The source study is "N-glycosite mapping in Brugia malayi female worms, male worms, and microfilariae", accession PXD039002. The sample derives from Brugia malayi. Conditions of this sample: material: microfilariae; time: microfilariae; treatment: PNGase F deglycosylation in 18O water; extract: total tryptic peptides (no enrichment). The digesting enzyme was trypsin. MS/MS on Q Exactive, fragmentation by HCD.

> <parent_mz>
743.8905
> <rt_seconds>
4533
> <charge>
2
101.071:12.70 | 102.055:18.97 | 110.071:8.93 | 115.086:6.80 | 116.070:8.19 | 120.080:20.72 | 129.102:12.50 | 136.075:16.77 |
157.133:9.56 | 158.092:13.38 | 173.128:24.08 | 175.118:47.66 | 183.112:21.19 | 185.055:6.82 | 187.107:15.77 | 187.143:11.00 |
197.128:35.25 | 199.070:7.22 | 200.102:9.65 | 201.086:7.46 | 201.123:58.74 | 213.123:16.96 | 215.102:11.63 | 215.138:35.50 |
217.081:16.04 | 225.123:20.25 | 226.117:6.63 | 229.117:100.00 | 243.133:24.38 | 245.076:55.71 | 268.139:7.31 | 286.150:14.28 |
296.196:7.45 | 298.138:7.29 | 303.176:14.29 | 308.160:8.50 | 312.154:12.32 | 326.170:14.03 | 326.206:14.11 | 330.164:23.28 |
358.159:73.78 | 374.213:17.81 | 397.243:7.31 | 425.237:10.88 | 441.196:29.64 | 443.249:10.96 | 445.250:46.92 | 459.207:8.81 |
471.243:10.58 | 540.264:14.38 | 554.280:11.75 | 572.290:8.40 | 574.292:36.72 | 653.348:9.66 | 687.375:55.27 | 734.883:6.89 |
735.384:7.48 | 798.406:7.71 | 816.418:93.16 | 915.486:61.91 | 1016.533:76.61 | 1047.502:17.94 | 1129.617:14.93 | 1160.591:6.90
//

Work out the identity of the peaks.
- y1, 175.118
- y2, 303.176
- y3, 374.213
- y4, 445.250
- y5, 574.292
- y6, 687.375
- y7, 816.418
- y8, 915.486
- y9, 1016.533
- y10, 1129.617
- b2, 229.117
- b3, 358.159
- b4, 471.243
- b5, 572.290
- y1-NH3, 158.092
- y2-NH3, 286.150
- y7-H2O, 798.406
- b5-H2O, 554.280
- b6-H2O, 653.348
- a2, 201.123
- a3, 330.164
- a4, 443.249
- parent-H2O²⁺, 734.883
- internal LT-CO, 187.143
- internal LT-H2O, 197.128
- internal AQ, 200.102
- internal EA, 201.086
- internal LT, 215.138
- internal DE-CO, 217.081
- internal EL-H2O, 225.123
- internal EL, 243.133
- internal DE, 245.076
- internal DELT, 459.207
- immonium Q, 101.071
- immonium E, 102.055
- parent-H2O²⁺ iso1, 735.384

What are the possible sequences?
IDELTVELEAAQR (99%)

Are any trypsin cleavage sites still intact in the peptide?
The peptide contains none.

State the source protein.
Paramyosin (Q01202), residues 392 to 404 (other genes whose proteins hold it: 3).

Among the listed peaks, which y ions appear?
y1, y2, y3, y4, y5, y6, y7, y8, y9 and y10.

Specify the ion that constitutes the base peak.
m/z 229.117 represents b2, namely the first 2 residues (ID), charge 1+.